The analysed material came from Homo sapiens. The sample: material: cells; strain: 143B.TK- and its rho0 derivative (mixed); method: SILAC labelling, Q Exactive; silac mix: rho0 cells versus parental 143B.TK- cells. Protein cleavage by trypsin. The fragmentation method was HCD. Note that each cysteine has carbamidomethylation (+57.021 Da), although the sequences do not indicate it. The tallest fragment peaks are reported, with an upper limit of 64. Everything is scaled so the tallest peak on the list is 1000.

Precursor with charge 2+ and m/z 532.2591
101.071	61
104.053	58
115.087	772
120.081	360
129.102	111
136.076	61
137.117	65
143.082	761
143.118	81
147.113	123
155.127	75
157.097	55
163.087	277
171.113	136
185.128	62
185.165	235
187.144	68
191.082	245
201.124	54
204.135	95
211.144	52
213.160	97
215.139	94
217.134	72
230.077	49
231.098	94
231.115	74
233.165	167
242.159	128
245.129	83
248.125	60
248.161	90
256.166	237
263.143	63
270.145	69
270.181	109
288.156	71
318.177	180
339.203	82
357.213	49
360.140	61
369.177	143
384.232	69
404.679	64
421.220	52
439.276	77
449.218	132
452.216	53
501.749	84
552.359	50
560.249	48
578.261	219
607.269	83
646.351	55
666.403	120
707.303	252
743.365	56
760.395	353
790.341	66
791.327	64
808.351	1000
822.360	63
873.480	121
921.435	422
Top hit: [Carbamyl]-VITEEMNGK
Match confidence: 99%
Mods: carbamylation on the N-terminus; Calculated mass: 1062.5016 Da; Error: +2.0 ppm; Matched intensity: 54%; Cleavages seen: 8 of 8; Protein: Band 4.1-like protein 2 (EPB41L2, O43491); Species: Homo sapiens; Measured neutral mass: 1062.504 Da; Order taken from the database: none
Ions assigned: y1 (147.113), y2 (204.135), y3 (318.177), y4 (449.218), y5 (578.261), y6 (707.303), y7 (808.351), y7²⁺ (404.679), y8 (921.435), b1 (143.082), b2 (256.166), b3 (357.213), y1-H2O (129.102), y5-H2O (560.249), y7-H2O (790.341), y7-NH3 (791.327), y8-H2O²⁺ (452.216), b3-H2O (339.203), a1 (115.087), IT-CO internal (187.144), IT internal (215.139), TE internal (231.098), TEE internal (360.140), imm M (104.053)